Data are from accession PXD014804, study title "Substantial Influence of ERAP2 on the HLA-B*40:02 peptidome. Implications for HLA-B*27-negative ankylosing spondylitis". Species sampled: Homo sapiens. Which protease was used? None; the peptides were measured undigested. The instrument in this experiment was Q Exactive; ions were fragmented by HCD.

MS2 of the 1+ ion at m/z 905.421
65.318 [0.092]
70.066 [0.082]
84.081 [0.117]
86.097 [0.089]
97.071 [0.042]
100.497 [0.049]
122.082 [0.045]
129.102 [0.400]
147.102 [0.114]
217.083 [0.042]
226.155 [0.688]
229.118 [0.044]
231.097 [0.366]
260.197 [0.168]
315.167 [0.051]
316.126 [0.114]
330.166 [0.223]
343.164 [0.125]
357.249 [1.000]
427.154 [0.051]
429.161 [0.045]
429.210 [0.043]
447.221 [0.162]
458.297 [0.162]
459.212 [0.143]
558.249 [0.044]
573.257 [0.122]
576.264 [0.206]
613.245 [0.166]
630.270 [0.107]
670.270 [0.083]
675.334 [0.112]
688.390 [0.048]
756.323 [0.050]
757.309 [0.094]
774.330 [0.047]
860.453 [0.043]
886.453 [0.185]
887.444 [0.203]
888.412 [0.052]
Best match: TEVENGGSL
Chance of being right: 0.99
Mods: none | Chemical formula: C36H60N10O17 | Matched intensity: 40% | Bond coverage: 6 of 8 | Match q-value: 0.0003 | Protein match: Pyruvate kinase PKM (PKM, P14618) | Organism: Homo sapiens | Observed mass: 904.414 Da
Matched peaks:
  447.221 y5
  576.264 y6
  675.334 y7
  231.097 b2
  330.166 b3
  459.212 b4
  573.257 b5
  630.270 b6
  774.330 b8
  315.167 y4-18
  429.210 y5-18
  558.249 y6-18
  613.245 b6-17
  670.270 b7-17
  756.323 b8-18
  757.309 b8-17
  888.412 prec-17
  316.126 internal NGGS
  343.164 internal VEN
  86.097 imm L/I